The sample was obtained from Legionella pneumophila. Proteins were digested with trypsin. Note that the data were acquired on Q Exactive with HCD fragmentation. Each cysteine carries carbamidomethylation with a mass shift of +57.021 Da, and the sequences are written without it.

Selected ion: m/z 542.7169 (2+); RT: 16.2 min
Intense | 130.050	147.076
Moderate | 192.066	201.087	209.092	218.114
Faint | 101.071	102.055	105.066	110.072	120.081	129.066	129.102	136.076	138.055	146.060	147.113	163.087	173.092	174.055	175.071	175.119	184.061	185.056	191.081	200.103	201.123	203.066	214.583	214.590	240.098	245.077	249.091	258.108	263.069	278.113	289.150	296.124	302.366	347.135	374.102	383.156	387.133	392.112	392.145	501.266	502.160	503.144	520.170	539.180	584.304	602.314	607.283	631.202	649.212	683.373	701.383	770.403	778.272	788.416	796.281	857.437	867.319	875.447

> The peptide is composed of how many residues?
9 residues in total.

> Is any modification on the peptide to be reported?
Modified: yes (oxidation on M3).

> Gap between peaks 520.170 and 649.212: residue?
The residue mass of glutamate (E) is 129.043, which matches the gap of 129.042.

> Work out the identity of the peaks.
y1 +Q (147.076), y2 +A (218.114), y3 +A (289.150), b2 +EQ (258.108), b4 +M[+15.9949]D (520.170), b5 +E (649.212), b6 +F (796.281), b7 +A (867.319), y1-H2O (129.066), y1-NH3 (130.050), y2-H2O (200.103), y2-NH3 (201.087), b2-H2O (240.098), b3-H2O (387.133), b4-H2O (502.160), b4-NH3 (503.144), b5-H2O (631.202), b6-H2O (778.272), a1 (102.055), internal-DE (245.077), internal-M[+15.9949]D (263.069), internal-M[+15.9949]DE-H2O (374.102), internal-M[+15.9949]DE (392.112), internal-DEF (392.145), internal-M[+15.9949]DEF (539.180), Imm-Q (101.071), Imm-F (120.081)

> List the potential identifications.
EQM[+15.9949]DEFAAQ (confidence 99%)

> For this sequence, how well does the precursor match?
theoretical_mz=542.7162; error=+1.2 ppm.